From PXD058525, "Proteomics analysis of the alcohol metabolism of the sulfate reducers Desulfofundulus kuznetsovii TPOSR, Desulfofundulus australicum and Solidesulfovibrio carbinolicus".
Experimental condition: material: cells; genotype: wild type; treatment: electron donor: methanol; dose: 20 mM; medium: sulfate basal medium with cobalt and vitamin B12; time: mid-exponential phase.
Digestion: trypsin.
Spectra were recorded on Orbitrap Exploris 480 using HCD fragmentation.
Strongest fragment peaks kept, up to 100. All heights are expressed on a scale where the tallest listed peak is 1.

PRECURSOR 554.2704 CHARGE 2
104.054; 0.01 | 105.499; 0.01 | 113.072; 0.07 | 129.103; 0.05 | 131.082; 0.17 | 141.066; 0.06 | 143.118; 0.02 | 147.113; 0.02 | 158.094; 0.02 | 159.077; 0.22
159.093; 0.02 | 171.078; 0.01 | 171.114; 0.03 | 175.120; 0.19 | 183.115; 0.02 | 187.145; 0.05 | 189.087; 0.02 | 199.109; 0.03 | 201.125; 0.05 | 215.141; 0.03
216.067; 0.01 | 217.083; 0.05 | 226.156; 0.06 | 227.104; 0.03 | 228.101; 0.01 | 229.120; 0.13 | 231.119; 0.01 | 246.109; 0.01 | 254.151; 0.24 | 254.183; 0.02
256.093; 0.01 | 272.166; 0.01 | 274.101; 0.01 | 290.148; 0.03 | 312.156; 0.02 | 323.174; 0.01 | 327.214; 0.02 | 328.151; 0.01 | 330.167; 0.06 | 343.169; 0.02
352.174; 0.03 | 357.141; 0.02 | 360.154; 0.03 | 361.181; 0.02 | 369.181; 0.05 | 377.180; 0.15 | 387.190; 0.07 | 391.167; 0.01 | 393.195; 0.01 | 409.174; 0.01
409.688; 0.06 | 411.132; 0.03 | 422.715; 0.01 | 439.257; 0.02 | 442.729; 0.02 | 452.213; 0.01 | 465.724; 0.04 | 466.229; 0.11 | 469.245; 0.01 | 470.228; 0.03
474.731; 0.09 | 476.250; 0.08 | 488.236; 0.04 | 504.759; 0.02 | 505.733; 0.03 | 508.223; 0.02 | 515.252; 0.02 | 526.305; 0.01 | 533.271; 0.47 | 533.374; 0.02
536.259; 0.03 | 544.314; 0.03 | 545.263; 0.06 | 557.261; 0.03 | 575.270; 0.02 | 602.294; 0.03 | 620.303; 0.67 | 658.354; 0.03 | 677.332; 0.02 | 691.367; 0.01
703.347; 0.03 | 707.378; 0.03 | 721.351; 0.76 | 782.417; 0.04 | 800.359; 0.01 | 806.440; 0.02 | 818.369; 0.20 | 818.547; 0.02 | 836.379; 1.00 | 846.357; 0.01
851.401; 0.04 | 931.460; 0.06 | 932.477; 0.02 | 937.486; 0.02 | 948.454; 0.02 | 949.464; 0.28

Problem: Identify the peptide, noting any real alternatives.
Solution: GTLDTSGVSDR (0.99)

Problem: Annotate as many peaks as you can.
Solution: 175.120 = y1, 290.148 = y2, 377.180 = y3, 476.250 = y4, 533.271 = y5, 620.303 = y6, 721.351 = y7, 361.181 = y7^2+, 836.379 = y8, 949.464 = y9, 159.077 = b2, 387.190 = b4, 488.236 = b5, 575.270 = b6, 158.094 = y1-17, 360.154 = y3-17, 602.294 = y6-18, 703.347 = y7-18, 352.174 = y7-18^2+, 818.369 = y8-18, 409.688 = y8-18^2+, 931.460 = y9-18, 466.229 = y9-18^2+, 141.066 = b2-18, 254.151 = b3-18, 369.181 = b4-18, 470.228 = b5-18, 557.261 = b6-18, 131.082 = a2, 545.263 = precursor-18^2+, 171.078 = internal-TS-18, 187.145 = internal-TL-28, 189.087 = internal-TS, 201.125 = internal-LD-28, 215.141 = internal-TL, 217.083 = internal-DT, 228.101 = internal-TSG-18, 229.120 = internal-LD, 246.109 = internal-TSG, 312.156 = internal-TLD-18, 330.167 = internal-TLD
Another precursor seems to contribute: VAMVYPKGDK (2+, m/z 554.30): 147.113 = y1, 171.114 = b2, 544.314 = y5, 707.378 = y6, 806.440 = y7, 937.486 = y8